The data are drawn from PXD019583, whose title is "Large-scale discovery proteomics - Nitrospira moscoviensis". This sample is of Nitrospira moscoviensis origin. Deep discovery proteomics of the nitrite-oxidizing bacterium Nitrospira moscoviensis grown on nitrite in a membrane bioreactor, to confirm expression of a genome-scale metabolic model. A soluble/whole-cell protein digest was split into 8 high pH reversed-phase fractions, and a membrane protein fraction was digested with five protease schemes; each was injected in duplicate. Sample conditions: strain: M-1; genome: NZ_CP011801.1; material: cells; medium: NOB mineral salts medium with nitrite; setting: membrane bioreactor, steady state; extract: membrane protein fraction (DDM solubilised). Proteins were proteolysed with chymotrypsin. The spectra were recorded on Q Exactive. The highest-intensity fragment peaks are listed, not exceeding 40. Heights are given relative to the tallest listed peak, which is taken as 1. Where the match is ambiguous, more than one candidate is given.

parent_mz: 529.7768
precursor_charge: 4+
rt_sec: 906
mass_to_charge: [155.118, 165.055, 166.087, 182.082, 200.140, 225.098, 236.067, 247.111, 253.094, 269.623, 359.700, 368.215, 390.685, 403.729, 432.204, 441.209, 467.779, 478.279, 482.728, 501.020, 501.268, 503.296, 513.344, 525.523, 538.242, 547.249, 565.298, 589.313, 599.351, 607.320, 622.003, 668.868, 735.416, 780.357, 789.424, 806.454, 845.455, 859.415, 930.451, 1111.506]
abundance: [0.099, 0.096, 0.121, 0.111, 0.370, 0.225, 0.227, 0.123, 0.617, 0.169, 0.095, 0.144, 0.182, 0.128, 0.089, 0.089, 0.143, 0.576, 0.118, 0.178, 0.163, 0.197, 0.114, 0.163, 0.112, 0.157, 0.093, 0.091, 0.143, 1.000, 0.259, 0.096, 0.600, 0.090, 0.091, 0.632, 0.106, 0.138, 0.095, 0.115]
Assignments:
- 166.087: y1
- 478.279: y4
- 607.320: y5
- 735.416: y6
- 368.215: y6 2+
- 806.454: y7
- 403.729: y7 2+
- 467.779: y8 2+
- 503.296: y9 2+
- 668.868: y12 2+
- 622.003: y16 3+
- 501.020: y17 4+
- 253.094: b2
- 538.242: b4
- 269.623: b4 2+
- 780.357: b6
- 390.685: b6 2+
- 441.209: b7 2+
- 1111.506: b9
- 589.313: y5-H2O
- 359.700: y6-NH3 2+
- 789.424: y7-NH3
- 432.204: b7-H2O 2+
- 482.728: b8-H2O 2+
- 547.249: b9-H2O 2+
- 225.098: a2
- 525.523: precursor-NH3 4+
- 200.140: AK internal
- 501.268: y17 4+ 13C
Top candidate: DHERIETTEAKAKEVRGF
Estimated confidence: very high, 99%
Formula: C90H146N28O31
Monoisotopic mass: 2115.0709 Da
Precursor error: +3.4 ppm
Explained intensity: 84%
Cleavages seen: 12 of 17
Measured neutral mass: 2115.078 Da